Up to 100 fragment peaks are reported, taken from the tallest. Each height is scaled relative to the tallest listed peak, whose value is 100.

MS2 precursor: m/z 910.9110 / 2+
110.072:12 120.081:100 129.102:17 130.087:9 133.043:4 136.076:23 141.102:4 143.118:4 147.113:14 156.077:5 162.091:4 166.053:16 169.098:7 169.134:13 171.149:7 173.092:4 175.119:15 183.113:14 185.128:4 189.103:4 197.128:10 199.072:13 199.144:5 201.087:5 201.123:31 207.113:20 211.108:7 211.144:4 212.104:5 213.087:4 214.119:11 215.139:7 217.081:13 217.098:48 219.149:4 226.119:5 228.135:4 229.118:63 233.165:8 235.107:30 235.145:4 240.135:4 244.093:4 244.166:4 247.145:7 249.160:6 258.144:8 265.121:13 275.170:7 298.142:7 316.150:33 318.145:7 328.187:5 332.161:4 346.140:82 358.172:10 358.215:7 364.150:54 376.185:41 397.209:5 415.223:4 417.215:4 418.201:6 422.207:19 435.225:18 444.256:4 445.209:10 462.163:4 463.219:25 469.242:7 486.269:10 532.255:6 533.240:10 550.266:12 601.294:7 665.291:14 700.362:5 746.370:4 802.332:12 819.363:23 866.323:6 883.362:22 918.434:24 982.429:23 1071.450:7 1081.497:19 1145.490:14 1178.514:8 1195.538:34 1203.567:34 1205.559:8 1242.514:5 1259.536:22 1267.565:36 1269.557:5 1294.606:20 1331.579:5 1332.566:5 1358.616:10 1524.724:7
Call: FSEVVNYVW(diox)DQM(ox)QK
Estimated probability: 0.90
Also possible: n/a
PTMs: dioxidation on W9 and oxidation on M12 | Molecular formula: C81H117N19O27S | Theoretical neutral mass: 1819.8087 Da | Mass error: -0.7 ppm | Bonds covered: 12 of 13 | Observed mass: 1819.807 Da
Peaks accounted for: 120.08: immonium F; 129.10: y1-H2O; 130.09: y1-NH3; 136.08: immonium Y; 147.11: y1; 171.15: int. VV-CO; 199.07: int. SE-H2O; 199.14: int. VV; 201.12: int. EV-CO; 207.11: a2; 211.11: int. EV-H2O; 214.12: int. VN; 217.08: int. SE; 217.10: b2-H2O; 229.12: int. EV; 235.11: b2; 244.09: int. DQ; 258.14: y2-NH3; 275.17: y2; 298.14: int. SEV-H2O; 316.15: int. SEV; 318.15: int. VW(diox); 328.19: int. EVV; 346.14: b3-H2O; 364.15: b3; 422.21: y3; 435.23: a4; 445.21: b4-H2O; 462.16: int. W(diox)DQ; 463.22: b4; 486.27: y4-CH4SO; 532.26: y4-H2O; 533.24: y4-NH3; 550.27: y4; 601.29: y5-CH4SO; 665.29: y5; 819.36: y6-CH4SO; 883.36: y6; 918.43: y7-CH4SO; 982.43: y7; 1081.50: y8-CH4SO; 1145.49: y8; 1195.54: y9-CH4SO; 1242.51: y9-NH3; 1259.54: y9; 1294.61: y10-CH4SO; 1358.62: y10

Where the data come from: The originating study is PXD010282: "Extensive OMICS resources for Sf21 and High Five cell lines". Species listed for the study: Spodoptera frugiperda and Trichoplusia ni. For digestion, trypsin was used. The software merged each recognised isotope cluster into one peak at charge 1.